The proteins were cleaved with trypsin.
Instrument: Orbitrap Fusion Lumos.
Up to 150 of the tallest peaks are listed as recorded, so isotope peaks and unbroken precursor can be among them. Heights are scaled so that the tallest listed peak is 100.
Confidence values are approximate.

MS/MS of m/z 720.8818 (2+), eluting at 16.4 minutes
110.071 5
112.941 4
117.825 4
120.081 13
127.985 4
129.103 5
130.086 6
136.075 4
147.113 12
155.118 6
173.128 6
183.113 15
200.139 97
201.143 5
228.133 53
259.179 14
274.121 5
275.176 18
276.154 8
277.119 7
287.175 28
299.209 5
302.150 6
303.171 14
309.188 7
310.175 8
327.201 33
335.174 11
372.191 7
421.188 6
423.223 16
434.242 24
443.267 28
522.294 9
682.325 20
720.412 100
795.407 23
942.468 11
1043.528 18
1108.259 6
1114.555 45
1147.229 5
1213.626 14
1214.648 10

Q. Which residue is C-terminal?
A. Lysine, symbol K.

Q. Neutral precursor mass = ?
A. That works out to 1439.749 Da: (m/z − 1.00728) × 2.

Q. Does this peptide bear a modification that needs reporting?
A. Yes. To be listed: carbamidomethylation on C8.

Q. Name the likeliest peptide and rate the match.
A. NLVATFIC(cam)VFEK (confidence 99%)

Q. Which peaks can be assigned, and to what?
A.
  120.081 immonium F
  129.103 y1-18
  130.086 y1-17
  147.113 y1
  200.139 a2
  201.143 a2+i
  228.133 b2
  274.121 internal IC(cam)
  276.154 y2
  277.119 internal FE
  299.209 a3
  309.188 b3-18
  310.175 b3-17
  327.201 b3
  421.188 internal FIC(cam)
  423.223 y3
  522.294 y4
  682.325 y5
  795.407 y6
  942.468 y7
  1043.528 y8
  1114.555 y9
  1213.626 y10

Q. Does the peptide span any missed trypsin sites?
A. No.